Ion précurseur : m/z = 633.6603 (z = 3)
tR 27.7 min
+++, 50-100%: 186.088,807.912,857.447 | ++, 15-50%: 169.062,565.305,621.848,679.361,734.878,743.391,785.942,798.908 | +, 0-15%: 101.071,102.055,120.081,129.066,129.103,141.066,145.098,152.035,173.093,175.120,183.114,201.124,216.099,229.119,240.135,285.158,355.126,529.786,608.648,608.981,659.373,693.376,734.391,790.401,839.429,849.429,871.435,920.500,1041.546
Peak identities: 101.071 Q immonium, 102.055 E immonium, 129.066 internal AG, 169.062 b2-NH3+, 175.120 y1+, 186.088 b2+, 201.124 internal VE-CO, 229.119 internal VE, 285.158 b3+, 529.786 y9++, 565.305 y10++, 621.848 y11++, 679.361 y12++, 734.391 y13-H2O++, 734.878 y13-NH3++, 743.391 y13++, 798.908 y14-H2O++, 807.912 y14++, 857.447 y15++, 871.435 y7-NH3+, 1041.546 y9-NH3+
Peptide: GQVEQDLAGLGEEELRR
Est. probability: 99%
PTMs: none
Precursor error: +5.1 ppm
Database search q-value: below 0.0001
From protein: Triosephosphate isomerase (tpiA, A0A8S0WVL2)
Species: Acididesulfobacillus acetoxydans
Measured neutral mass: 1897.959 Da
Order not fixed by the main ion series: G1-Q2, G9-R16

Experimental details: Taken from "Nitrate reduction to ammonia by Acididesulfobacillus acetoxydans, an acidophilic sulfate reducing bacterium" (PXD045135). The sample was sourced from Acididesulfobacillus acetoxydans. Digestion of the proteins employed trypsin. Run on Orbitrap Exploris 480, fragmented with HCD.